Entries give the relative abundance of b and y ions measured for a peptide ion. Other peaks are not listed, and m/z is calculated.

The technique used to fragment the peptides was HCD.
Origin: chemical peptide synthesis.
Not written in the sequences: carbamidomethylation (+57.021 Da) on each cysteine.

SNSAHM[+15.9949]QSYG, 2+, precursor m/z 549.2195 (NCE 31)
202.082: 999 "b2+"; 239.103: 848 "y2+"; 289.114: 128 "b3+"; 430.172: 301 "b8++"; 497.210: 357 "b5+"
644.246: 184 "b6+"; 738.288: 145 "y6+"; 772.304: 468 "b7+"; 859.336: 813 "b8+"; 896.357: 227 "y8+"

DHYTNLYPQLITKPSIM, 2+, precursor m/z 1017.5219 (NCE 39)
150.058: 83 "y1+"; 253.093: 999 "b2+"; 263.142: 68 "y2+"; 416.156: 391 "b3+"; 447.227: 169 "y4+"
517.204: 82 "b4+"; 575.322: 78 "y5+"; 631.247: 101 "b5+"; 676.370: 40 "y6+"; 744.331: 179 "b6+"
907.394: 109 "b7+"

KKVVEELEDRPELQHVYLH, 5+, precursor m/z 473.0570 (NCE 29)
129.102: 162 "b2++"; 156.077: 834 "y1+"; 228.171: 29 "b4++"; 257.197: 34 "b2+"; 266.150: 35 "y4++"
269.161: 102 "y2+"; 334.679: 201 "y5++"; 356.266: 33 "b3+"; 357.213: 36 "b6++"; 379.201: 36 "y9+++"
431.235: 82 "y10+++"; 432.224: 297 "y3+"; 455.251: 61 "y7++"; 455.334: 39 "b4+"; 469.577: 390 "y11+++"
512.592: 999 "y12+++"; 531.293: 251 "y4+"; 550.286: 884 "y13+++"; 565.309: 21 "b14+++"; 568.298: 70 "y9++"
584.377: 34 "b5+"; 593.300: 302 "y14+++"; 610.995: 62 "b15+++"; 636.315: 85 "y15+++"; 668.352: 134 "y5+"
669.337: 49 "y16+++"; 703.862: 43 "y11++"; 713.419: 45 "b6+"; 768.384: 125 "y12++"; 783.430: 101 "b13++"
824.926: 35 "y13++"; 847.460: 81 "b14++"

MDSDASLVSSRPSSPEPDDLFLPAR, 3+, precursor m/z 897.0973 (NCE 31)
175.119: 75 "y1+"; 247.075: 317 "b2+"; 334.107: 89 "b3+"; 343.209: 149 "y3+"; 449.134: 139 "b4+"
456.293: 72 "y4+"; 520.171: 71 "b5+"; 522.280: 99 "y9++"; 603.361: 112 "y5+"; 607.203: 72 "b6+"
635.327: 29 "y11++"; 716.445: 253 "y6+"; 720.287: 64 "b7+"; 770.886: 21 "y14++"; 819.355: 29 "b8+"
831.472: 182 "y7+"; 848.936: 68 "y15++"; 892.452: 178 "y16++"; 935.968: 999 "y17++"; 946.499: 55 "y8+"
985.503: 959 "y18++"; 1042.045: 449 "y19++"; 1043.552: 380 "y9+"; 1085.561: 653 "y20++"; 1121.079: 290 "y21++"
1149.521: 50 "b11+"; 1178.593: 131 "y22++"; 1222.109: 265 "y23++"; 1269.647: 87 "y11+"; 1279.622: 128 "y24++"
1420.637: 45 "b14+"; 1540.764: 62 "y14+"; 1646.733: 39 "b16+"

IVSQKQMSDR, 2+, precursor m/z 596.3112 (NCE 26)
175.119: 139 "y1+"; 213.160: 229 "b2+"; 300.192: 51 "b3+"; 377.178: 63 "y3+"; 382.690: 41 "y6++"
490.235: 999 "y8++"; 508.218: 91 "y4+"; 539.769: 264 "y9++"; 556.345: 34 "b5+"; 636.277: 215 "y5+"
684.404: 47 "b6+"; 764.372: 145 "y6+"; 892.431: 79 "y7+"; 979.463: 588 "y8+"; 1017.503: 95 "b9+"

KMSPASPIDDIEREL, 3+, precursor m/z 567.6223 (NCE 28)
132.102: 146 "y1+"; 260.143: 32 "b2+"; 301.652: 51 "b6++"; 330.190: 78 "y5++"; 347.175: 94 "b3+"
350.178: 216 "b7++"; 387.703: 25 "y6++"; 406.720: 41 "b8++"; 417.246: 153 "y3+"; 445.217: 23 "y7++"
501.759: 17 "y8++"; 515.265: 144 "b5+"; 521.747: 54 "b10++"; 546.288: 767 "y4+"; 550.285: 468 "y9++"
578.289: 23 "b11++"; 593.801: 47 "y10++"; 602.297: 832 "b6+"; 659.372: 217 "y5+"; 677.846: 33 "y12++"
699.349: 56 "b7+"; 720.861: 61 "b13++"; 721.362: 23 "y13++"; 774.399: 337 "y6+"; 785.383: 127 "b14++"
812.433: 104 "b8+"; 889.426: 999 "y7+"; 927.460: 50 "b9+"; 1002.510: 104 "y8+"; 1042.487: 250 "b10+"
1099.563: 41 "y9+"

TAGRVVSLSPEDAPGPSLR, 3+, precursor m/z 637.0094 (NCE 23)
173.092: 31 "b2+"; 175.119: 46 "y1+"; 236.648: 13 "y4++"; 313.685: 456 "y6++"; 349.203: 55 "y7++"
392.737: 26 "b8++"; 436.253: 94 "b9++"; 472.288: 31 "y4+"; 484.780: 31 "b10++"; 485.283: 34 "b5+"
519.764: 938 "y10++"; 529.309: 86 "y5+"; 549.301: 43 "b11++"; 563.280: 139 "y11++"; 584.352: 108 "b6+"
606.815: 200 "b12++"; 619.822: 34 "y12++"; 626.362: 999 "y6+"; 642.333: 208 "b13++"; 697.399: 91 "y7+"
784.468: 175 "b8+"; 811.413: 26 "b17++"; 812.426: 169 "y8+"; 871.500: 505 "b9+"; 941.469: 50 "y9+"
1038.521: 129 "y10+"; 1212.622: 21 "b12+"; 1283.659: 71 "b13+"

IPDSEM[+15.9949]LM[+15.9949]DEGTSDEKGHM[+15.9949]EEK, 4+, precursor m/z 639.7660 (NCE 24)
147.113: 27 "y1+"; 276.155: 50 "y2+"; 502.229: 120 "y8++"; 536.555: 114 "y14+++"; 542.246: 53 "b5+"
552.233: 36 "y4+"; 585.566: 104 "y15+++"; 603.259: 280 "y10++"; 623.261: 281 "y16+++"; 653.783: 215 "y11++"
682.293: 993 "y12++"; 689.281: 370 "b6+"; 689.292: 370 "y5+"; 746.314: 47 "y6+"; 746.815: 265 "y13++"
782.640: 58 "y20+++"; 802.365: 432 "b7+"; 804.328: 999 "y14++"; 814.991: 260 "y21+++"; 877.846: 300 "y15++"
934.382: 58 "b17++"; 934.388: 58 "y16++"; 949.401: 133 "b8+"; 1064.427: 69 "b9+"

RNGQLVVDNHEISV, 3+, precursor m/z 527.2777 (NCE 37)
118.086: 372 "y1+"; 205.118: 485 "y2+"; 228.619: 44 "b4++"; 285.161: 70 "b5++"; 328.173: 49 "b3+"
456.231: 855 "b4+"; 567.294: 195 "b10++"; 569.315: 999 "b5+"; 631.815: 380 "b11++"; 668.384: 376 "b6+"
767.452: 113 "b7+"; 813.374: 72 "y7+"; 882.479: 220 "b8+"; 912.442: 69 "y8+"; 996.522: 390 "b9+"

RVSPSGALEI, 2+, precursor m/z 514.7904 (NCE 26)
132.102: 312 "y1+"; 256.177: 20 "b2+"; 261.145: 150 "y2+"; 292.661: 7 "b6++"; 328.180: 228 "b7++"
343.209: 67 "b3+"; 374.229: 37 "y3+"; 384.722: 211 "b8++"; 445.266: 2 "y4+"; 449.243: 144 "b9++"
502.287: 4 "y5+"; 527.294: 36 "b5+"; 584.315: 131 "b6+"; 655.352: 996 "b7+"; 686.372: 22 "y7+"
768.436: 999 "b8+"; 773.404: 5 "y8+"; 897.479: 632 "b9+"

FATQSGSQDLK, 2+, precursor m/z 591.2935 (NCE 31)
147.113: 175 "y1+"; 219.113: 499 "b2+"; 260.197: 248 "y2+"; 320.160: 116 "b3+"; 375.224: 52 "y3+"
431.717: 45 "y8++"; 482.241: 134 "y9++"; 503.282: 35 "y4+"; 590.314: 48 "y5+"; 647.336: 353 "y6+"
734.368: 999 "y7+"; 862.427: 209 "y8+"; 963.474: 488 "y9+"; 1034.511: 151 "y10+"

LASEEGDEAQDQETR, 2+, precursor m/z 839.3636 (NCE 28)
175.119: 106 "y1+"; 185.128: 271 "b2+"; 272.160: 125 "b3+"; 276.167: 186 "y2+"; 401.203: 107 "b4+"
405.209: 195 "y3+"; 530.246: 111 "b5+"; 533.268: 260 "y4+"; 587.267: 29 "b6+"; 639.266: 94 "y11++"
648.295: 414 "y5+"; 702.294: 92 "b7+"; 703.787: 67 "y12++"; 747.303: 309 "y13++"; 776.353: 503 "y6+"
782.822: 86 "y14++"; 831.337: 102 "b8+"; 847.390: 632 "y7+"; 902.374: 68 "b9+"; 976.433: 346 "y8+"
1091.460: 238 "y9+"; 1148.481: 999 "y10+"; 1277.524: 557 "y11+"; 1406.567: 124 "y12+"; 1493.599: 222 "y13+"
1564.636: 33 "y14+"

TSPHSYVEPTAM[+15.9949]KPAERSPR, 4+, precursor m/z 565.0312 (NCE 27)
189.087: 103 "b2+"; 386.685: 52 "b7++"; 451.206: 156 "b8++"; 452.907: 952 "y12+++"; 499.733: 80 "b9++"
510.231: 76 "b5+"; 544.287: 211 "y9++"; 579.806: 233 "y10++"; 612.309: 99 "y16+++"; 630.330: 245 "y11++"
657.995: 77 "y17+++"; 673.294: 61 "b6+"; 678.856: 999 "y12++"; 690.346: 183 "y18+++"; 743.378: 126 "y13++"
772.362: 154 "b7+"; 901.405: 274 "b8+"

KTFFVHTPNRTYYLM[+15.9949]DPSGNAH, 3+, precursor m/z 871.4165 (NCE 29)
156.077: 999 "y1+"; 227.114: 204 "y2+"; 230.150: 65 "b2+"; 341.157: 54 "y3+"; 377.218: 46 "b3+"
398.178: 67 "y4+"; 524.287: 62 "b4+"; 582.263: 908 "y6+"; 623.355: 162 "b5+"; 697.290: 52 "y7+"
746.888: 57 "b12++"; 760.414: 116 "b6+"; 828.420: 65 "b13++"; 861.462: 123 "b7+"; 876.394: 252 "y15++"
884.962: 56 "b14++"; 926.918: 162 "y16++"; 958.480: 75 "b15++"; 995.447: 279 "y17++"; 1015.993: 348 "b16++"
1044.981: 87 "y18++"; 1108.036: 38 "b18++"; 1118.516: 75 "y19++"; 1120.473: 33 "y10+"; 1192.050: 47 "y20++"
1193.568: 97 "b20++"; 1229.086: 137 "b21++"; 1242.574: 37 "y21++"